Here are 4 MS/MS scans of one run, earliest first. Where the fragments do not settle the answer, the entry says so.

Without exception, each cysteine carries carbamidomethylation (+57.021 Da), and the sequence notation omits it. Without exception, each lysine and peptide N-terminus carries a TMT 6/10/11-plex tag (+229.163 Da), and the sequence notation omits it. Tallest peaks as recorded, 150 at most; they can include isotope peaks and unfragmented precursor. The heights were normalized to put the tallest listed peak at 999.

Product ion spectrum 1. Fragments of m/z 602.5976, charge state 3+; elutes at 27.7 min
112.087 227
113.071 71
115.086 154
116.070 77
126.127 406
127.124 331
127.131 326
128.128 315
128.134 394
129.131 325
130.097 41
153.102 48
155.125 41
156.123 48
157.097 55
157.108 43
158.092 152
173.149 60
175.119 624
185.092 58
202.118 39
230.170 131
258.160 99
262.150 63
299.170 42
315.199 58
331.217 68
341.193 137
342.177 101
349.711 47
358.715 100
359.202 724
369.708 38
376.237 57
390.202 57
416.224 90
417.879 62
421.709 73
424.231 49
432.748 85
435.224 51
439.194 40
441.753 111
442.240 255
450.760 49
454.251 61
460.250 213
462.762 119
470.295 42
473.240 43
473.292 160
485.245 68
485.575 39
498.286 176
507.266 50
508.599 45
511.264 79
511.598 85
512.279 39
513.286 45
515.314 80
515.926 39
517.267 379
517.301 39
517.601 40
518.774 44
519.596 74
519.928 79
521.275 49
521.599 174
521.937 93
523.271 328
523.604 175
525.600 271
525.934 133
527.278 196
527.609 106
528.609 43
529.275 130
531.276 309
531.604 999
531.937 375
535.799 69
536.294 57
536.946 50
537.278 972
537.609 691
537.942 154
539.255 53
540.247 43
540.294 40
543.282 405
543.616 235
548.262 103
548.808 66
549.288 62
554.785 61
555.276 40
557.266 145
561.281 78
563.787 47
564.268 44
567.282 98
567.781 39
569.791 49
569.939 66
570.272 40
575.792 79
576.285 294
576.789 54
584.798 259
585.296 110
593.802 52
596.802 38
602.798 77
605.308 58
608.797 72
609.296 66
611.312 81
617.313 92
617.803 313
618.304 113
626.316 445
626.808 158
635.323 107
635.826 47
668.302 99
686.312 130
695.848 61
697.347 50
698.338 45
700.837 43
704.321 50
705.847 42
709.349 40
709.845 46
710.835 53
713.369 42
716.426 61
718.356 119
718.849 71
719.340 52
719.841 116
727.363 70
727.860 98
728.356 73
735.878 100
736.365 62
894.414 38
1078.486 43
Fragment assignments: 112.087 -> R-NH3 immonium; 126.127 -> reporter; 127.124 -> reporter; 127.131 -> reporter; 128.128 -> reporter; 128.134 -> reporter; 129.131 -> reporter; 157.108 -> y_1-H2O; 158.092 -> y_1-NH3; 175.119 -> y_1; 230.170 -> cleaved tag; 258.160 -> b_2²⁺; 262.150 -> y_2; 331.217 -> a_1; 341.193 -> y_3-H2O; 342.177 -> y_3-NH3; 359.202 -> y_3; 421.709 -> y_7-H3PO4²⁺; 442.240 -> y_4-H3PO4; 462.762 -> b_6-H3PO4²⁺; 498.286 -> b_2-NH3; 515.314 -> b_2; 557.266 -> y_5-H3PO4; 569.939 -> parent-H3PO4³⁺; 570.272 -> parent-H3PO4³⁺ M+1; 584.798 -> b_8-H3PO4²⁺; 585.296 -> b_8-H3PO4²⁺ M+1; 686.312 -> y_6-H3PO4
ID: ERPSS[Phospho]REDT[Phospho]PSR (80%); alternatively ERPS[Phospho]SREDT[Phospho]PSR (15%)
These differ only in where the modification sits.

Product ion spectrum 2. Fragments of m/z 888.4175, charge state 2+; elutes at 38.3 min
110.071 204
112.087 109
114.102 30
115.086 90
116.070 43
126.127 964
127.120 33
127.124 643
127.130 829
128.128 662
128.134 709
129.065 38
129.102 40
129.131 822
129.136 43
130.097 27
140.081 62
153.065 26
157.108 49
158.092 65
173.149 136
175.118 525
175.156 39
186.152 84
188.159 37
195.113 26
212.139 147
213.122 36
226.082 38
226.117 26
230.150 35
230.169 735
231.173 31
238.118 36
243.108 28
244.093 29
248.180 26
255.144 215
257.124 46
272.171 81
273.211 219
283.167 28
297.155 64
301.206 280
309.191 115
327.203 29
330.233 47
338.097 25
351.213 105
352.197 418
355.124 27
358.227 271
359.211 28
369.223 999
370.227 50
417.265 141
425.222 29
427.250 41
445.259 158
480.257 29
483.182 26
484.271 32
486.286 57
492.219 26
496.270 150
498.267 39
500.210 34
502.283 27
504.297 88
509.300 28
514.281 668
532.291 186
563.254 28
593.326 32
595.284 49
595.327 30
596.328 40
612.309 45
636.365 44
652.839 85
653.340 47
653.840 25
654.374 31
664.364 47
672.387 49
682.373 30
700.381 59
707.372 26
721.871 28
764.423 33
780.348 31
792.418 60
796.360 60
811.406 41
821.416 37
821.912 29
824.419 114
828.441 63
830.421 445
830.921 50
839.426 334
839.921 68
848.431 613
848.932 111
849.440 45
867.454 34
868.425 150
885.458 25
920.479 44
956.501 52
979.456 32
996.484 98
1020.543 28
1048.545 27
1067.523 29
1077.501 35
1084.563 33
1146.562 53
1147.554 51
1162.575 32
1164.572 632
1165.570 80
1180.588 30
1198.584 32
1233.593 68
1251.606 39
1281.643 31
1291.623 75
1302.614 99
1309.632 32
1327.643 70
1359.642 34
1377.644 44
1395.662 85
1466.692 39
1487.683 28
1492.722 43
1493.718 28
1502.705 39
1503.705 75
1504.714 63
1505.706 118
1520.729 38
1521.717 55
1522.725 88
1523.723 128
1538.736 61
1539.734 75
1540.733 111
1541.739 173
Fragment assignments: 112.087 -> R-NH3 immonium; 126.127 -> reporter; 127.120 -> reporter; 127.124 -> reporter; 127.130 -> reporter; 128.128 -> reporter; 128.134 -> reporter; 129.065 -> internal GA; 129.131 -> reporter; 129.136 -> reporter; 157.108 -> y_1-H2O; 158.092 -> y_1-NH3; 175.118 -> y_1; 195.113 -> internal PP; 226.082 -> internal NE-H2O; 230.169 -> cleaved tag; 231.173 -> cleaved tag M+1; 243.108 -> internal QN; 244.093 -> internal NE; 255.144 -> y_2-NH3; 257.124 -> internal AQG; 272.171 -> y_2; 273.211 -> a_1; 297.155 -> internal PAQ; 301.206 -> b_1; 330.233 -> a_2; 351.213 -> y_3-H2O; 352.197 -> y_3-NH3; 358.227 -> b_2; 369.223 -> y_3; 370.227 -> y_3 M+1; 417.265 -> a_3; 427.250 -> b_3-H2O; 445.259 -> b_3; 480.257 -> y_4-H2O; 498.267 -> y_4; 514.281 -> b_4-H3PO4; 595.284 -> y_5-NH3; 612.309 -> y_5; 682.373 -> b_6-H3PO4; 780.348 -> b_6; 811.406 -> y_7; 839.426 -> parent-H3PO4²⁺; 839.921 -> parent-H3PO4²⁺ M+1; 867.454 -> b_8-H3PO4; 868.425 -> y_8; 979.456 -> y_9-NH3; 996.484 -> y_9; 1067.523 -> y_10; 1146.562 -> y_11-H2O; 1164.572 -> y_11; 1165.570 -> y_11 M+1; 1180.588 -> b_11-H3PO4; 1233.593 -> y_12-H3PO4; 1309.632 -> b_12-H3PO4; 1377.644 -> y_14-H3PO4
ID: AGSS[Phospho]PAQGAQNEPPR (98%)

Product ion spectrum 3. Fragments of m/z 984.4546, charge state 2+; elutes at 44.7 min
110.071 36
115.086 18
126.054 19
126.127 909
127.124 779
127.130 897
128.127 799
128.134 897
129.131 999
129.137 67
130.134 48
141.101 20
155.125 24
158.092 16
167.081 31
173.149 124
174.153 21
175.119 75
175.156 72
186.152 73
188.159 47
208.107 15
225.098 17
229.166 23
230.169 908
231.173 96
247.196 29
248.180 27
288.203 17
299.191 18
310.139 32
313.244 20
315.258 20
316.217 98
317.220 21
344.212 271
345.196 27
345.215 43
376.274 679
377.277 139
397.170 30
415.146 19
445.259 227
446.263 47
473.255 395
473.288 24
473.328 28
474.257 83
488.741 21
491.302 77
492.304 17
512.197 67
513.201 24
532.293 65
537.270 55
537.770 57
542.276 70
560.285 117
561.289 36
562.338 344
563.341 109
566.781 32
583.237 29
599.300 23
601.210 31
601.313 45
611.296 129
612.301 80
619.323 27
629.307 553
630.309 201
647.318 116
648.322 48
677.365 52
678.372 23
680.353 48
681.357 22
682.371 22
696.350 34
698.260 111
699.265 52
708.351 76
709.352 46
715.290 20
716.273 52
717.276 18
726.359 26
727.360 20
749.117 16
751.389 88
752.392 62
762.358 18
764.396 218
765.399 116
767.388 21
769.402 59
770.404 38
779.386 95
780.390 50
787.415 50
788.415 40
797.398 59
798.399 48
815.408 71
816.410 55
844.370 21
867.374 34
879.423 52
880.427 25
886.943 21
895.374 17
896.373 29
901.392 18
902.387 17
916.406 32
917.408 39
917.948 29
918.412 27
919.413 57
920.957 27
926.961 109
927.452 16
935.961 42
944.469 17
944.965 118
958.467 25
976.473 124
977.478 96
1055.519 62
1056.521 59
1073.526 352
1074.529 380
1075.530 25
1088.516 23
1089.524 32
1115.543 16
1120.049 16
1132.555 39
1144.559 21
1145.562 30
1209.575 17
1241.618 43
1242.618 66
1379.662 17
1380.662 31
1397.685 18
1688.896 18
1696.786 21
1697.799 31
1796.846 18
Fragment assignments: 126.127 -> reporter; 127.124 -> reporter; 127.130 -> reporter; 128.127 -> reporter; 128.134 -> reporter; 129.131 -> reporter; 129.137 -> reporter; 130.134 -> reporter; 230.169 -> cleaved tag; 231.173 -> cleaved tag M+1; 310.139 -> internal PPD; 316.217 -> a_1; 317.220 -> a_1 M+1; 344.212 -> b_1; 345.215 -> b_1 M+1; 376.274 -> y_1; 377.277 -> y_1 M+1; 397.170 -> internal PPDS; 415.146 -> internal PDSD; 445.259 -> a_2; 446.263 -> a_2 M+1; 473.255 -> b_2; 473.288 -> y_2-H2O; 474.257 -> b_2 M+1; 488.741 -> y_7²⁺; 491.302 -> y_2; 492.304 -> y_2 M+1; 512.197 -> internal PPDSD; 513.201 -> internal PPDSD M+1; 532.293 -> a_3; 537.270 -> y_8²⁺; 537.770 -> y_8²⁺ M+1; 542.276 -> b_3-H2O; 560.285 -> b_3; 561.289 -> b_3 M+1; 562.338 -> y_3; 563.341 -> y_3 M+1; 583.237 -> internal PPDSDA; 601.210 -> internal PDSDAD; 629.307 -> b_4-H3PO4; 630.309 -> b_4-H3PO4 M+1; 677.365 -> y_4; 678.372 -> y_4 M+1; 726.359 -> b_5-H3PO4; 727.360 -> b_5-H3PO4 M+1; 764.396 -> y_5; 765.399 -> y_5 M+1; 797.398 -> b_6-H3PO4; 798.399 -> b_6-H3PO4 M+1; 867.374 -> a_6; 879.423 -> y_6; 880.427 -> y_6 M+1; 895.374 -> b_6; 958.467 -> y_7-H2O; 976.473 -> y_7; 977.478 -> y_7 M+1; 1055.519 -> y_8-H2O; 1056.521 -> y_8-H2O M+1; 1073.526 -> y_8; 1074.529 -> y_8 M+1; 1075.530 -> y_8 M+2; 1144.559 -> y_9; 1145.562 -> y_9 M+1; 1241.618 -> y_10
ID: NESS[Phospho]PAPPDSDADK (99%)

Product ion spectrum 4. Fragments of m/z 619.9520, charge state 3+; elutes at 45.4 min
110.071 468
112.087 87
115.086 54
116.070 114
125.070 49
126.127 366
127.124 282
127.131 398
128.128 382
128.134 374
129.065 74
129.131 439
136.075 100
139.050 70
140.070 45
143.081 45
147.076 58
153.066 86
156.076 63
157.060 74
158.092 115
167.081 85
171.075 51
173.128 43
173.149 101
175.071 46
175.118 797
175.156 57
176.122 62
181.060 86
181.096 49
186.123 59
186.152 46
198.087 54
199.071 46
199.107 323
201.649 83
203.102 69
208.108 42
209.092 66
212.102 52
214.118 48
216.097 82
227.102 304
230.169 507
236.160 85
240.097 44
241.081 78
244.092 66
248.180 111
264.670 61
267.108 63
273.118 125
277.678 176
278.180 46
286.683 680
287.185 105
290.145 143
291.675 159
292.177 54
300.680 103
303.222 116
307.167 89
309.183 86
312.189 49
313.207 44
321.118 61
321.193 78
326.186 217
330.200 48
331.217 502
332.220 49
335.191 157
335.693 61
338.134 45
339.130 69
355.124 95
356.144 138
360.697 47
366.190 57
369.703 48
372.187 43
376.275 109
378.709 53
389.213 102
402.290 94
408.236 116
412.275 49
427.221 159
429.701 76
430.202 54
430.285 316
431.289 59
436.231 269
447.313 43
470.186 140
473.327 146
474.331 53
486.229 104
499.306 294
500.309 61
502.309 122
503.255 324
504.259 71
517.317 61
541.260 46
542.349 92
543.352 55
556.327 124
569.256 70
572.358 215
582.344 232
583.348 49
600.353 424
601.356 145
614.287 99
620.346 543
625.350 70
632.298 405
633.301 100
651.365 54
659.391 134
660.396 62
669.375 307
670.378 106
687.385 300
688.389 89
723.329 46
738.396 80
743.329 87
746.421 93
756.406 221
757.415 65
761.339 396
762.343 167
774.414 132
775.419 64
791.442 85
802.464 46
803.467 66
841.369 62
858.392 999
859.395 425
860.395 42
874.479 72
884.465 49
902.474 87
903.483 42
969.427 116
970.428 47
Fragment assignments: 112.087 -> R-NH3 immonium; 126.127 -> reporter; 127.124 -> reporter; 127.131 -> reporter; 128.128 -> reporter; 128.134 -> reporter; 129.131 -> reporter; 147.076 -> internal SS-CO; 157.060 -> internal SS-H2O; 158.092 -> y_1-NH3; 175.071 -> internal SS; 175.118 -> y_1; 176.122 -> y_1 M+1; 186.123 -> internal NV-CO; 198.087 -> internal SQ-H2O; 199.107 -> internal PE-CO; 209.092 -> internal PE-H2O; 214.118 -> internal NV; 216.097 -> internal SQ; 227.102 -> internal PE; 230.169 -> cleaved tag; 244.092 -> internal EN; 273.118 -> y_2-NH3; 290.145 -> y_2; 303.222 -> a_1; 331.217 -> b_1; 332.220 -> b_1 M+1; 338.134 -> internal PEE-H2O; 356.144 -> internal PEE; 372.187 -> y_3-NH3; 389.213 -> y_3; 402.290 -> a_2; 412.275 -> b_2-H2O; 429.701 -> y_7²⁺; 430.202 -> y_7²⁺ M+1; 430.285 -> b_2; 431.289 -> b_2 M+1; 470.186 -> internal PEEN; 486.229 -> y_4-NH3; 499.306 -> b_3-H2O; 500.309 -> b_3-H2O M+1; 503.255 -> y_4; 504.259 -> y_4 M+1; 517.317 -> b_3; 569.256 -> internal PEENV; 600.353 -> b_4-H3PO4; 601.356 -> b_4-H3PO4 M+1; 632.298 -> y_5; 633.301 -> y_5 M+1; 687.385 -> b_5-H3PO4; 688.389 -> b_5-H3PO4 M+1; 743.329 -> y_6-H2O; 761.339 -> y_6; 762.343 -> y_6 M+1; 774.414 -> b_6-H3PO4; 775.419 -> b_6-H3PO4 M+1; 841.369 -> y_7-NH3; 858.392 -> y_7; 859.395 -> y_7 M+1; 860.395 -> y_7 M+2; 902.474 -> b_7-H3PO4; 903.483 -> b_7-H3PO4 M+1; 969.427 -> y_8-NH3; 970.428 -> y_8-NH3 M+1
ID: TVST[Phospho]SSQPEENVDR (70%); alternatively TVS[Phospho]TSSQPEENVDR (15%); alternatively TVSTS[Phospho]SQPEENVDR (5%)
These differ only in where the modification sits.

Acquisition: The sample was obtained from Homo sapiens. Experimental condition: material: biliary tract cancer cells; strain: KKU-100; time: 15 min; extract: Fe(III)-IMAC phosphopeptide enrichment. Protein digestion was performed with trypsin. The instrument used was Q Exactive.